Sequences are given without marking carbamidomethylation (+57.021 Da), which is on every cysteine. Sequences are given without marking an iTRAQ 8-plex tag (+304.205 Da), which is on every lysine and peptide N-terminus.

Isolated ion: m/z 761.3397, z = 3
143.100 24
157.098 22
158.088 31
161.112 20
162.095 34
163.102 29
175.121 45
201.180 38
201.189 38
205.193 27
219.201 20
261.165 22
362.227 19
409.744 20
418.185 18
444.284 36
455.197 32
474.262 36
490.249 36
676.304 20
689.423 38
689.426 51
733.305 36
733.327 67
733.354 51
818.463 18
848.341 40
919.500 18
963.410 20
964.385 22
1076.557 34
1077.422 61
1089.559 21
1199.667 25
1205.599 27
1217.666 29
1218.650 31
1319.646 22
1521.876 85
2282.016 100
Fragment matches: y1 175.121 | y3 490.249 | y5 676.304 | y6 733.327 | y7 848.341 | y9 1077.422 | b3 689.426 | b4 818.463 | b4^2 409.744 | b5^2 474.262 | b6 1076.557 | b7 1205.599 | prec 2282.016
Assignment: RLDEEEEDNDGGEWER
ID confidence: secure
Chemical formula: C86[13C]7H140N27[15N]O39
Precursor mass error: -2.8 ppm
Intensity explained: 41%
Bonds covered: 10 of 15
Protein's organism: Felis catus
Stretches of unproven order: R1-D3, D8-N9, G12-E13, W14-E15

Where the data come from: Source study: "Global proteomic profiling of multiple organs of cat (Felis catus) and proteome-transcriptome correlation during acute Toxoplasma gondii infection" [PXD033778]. Organism of origin: Felis catus. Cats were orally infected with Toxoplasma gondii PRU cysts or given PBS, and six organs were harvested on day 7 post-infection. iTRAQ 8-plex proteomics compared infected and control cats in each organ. The sample: time: 7 days post-infection. Cleavage enzyme: trypsin. Which instrument? TripleTOF 5600.